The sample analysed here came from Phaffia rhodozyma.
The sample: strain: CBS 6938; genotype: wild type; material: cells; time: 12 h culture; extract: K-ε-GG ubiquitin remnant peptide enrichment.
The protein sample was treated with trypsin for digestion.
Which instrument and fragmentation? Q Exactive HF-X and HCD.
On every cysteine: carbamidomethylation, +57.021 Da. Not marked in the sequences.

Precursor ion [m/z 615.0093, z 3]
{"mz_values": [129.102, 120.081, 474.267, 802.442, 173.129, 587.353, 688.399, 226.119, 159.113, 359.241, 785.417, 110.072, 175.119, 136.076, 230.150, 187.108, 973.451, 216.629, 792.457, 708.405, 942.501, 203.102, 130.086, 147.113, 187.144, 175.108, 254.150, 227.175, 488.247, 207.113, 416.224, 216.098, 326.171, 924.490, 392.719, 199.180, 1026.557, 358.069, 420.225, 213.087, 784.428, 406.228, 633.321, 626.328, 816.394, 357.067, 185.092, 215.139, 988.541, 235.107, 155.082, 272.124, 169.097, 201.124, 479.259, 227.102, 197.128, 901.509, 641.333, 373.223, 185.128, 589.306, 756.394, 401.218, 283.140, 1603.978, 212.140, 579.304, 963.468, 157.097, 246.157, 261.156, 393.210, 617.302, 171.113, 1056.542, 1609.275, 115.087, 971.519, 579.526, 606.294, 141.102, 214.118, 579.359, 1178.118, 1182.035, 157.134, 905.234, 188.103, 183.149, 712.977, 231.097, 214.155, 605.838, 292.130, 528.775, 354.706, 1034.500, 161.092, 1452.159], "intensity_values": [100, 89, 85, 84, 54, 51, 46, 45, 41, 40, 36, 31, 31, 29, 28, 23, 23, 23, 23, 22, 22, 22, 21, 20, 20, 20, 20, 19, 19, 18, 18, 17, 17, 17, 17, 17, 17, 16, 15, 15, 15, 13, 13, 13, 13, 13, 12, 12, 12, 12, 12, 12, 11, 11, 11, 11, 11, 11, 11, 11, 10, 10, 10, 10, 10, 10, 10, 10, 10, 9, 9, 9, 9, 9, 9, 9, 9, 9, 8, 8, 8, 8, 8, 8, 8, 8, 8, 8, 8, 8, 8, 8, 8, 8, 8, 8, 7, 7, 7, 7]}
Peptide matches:
1. TKPQPGVFSVNTIDIAR (0.99)
Chemical formula: C82H135N23O25
Calculated monoisotopic mass: 1841.9999 Da
Mass error: +3.3 ppm
Bond coverage: 11 of 16
Species: Phaffia rhodozyma
Precursor neutral mass: 1842.006 Da
Stretches of unproven order: T1-K2, P3-V7
Peak identities:
mz,ion
175.119,y1 +R
246.157,y2 +A
359.241,y3 +I
474.267,y4 +D
587.353,y5 +I
688.399,y6 +T
802.442,y7 +N
901.509,y8 +V
988.541,y9 +S
230.150,b2 +TK
708.405,b7
354.706,b7++
942.501,b9 +FS
784.428,y7-H2O
785.417,y7-NH3
392.719,y7-H2O++
393.210,y7-NH3++
971.519,y9-NH3
212.140,b2-H2O
924.490,b9-H2O
254.150,int. PGV
283.140,int. QPG
401.218,int. PGVF
479.259,int. PQPGV
488.247,int. PGVFS
626.328,int. PQPGVF
120.081,F immonium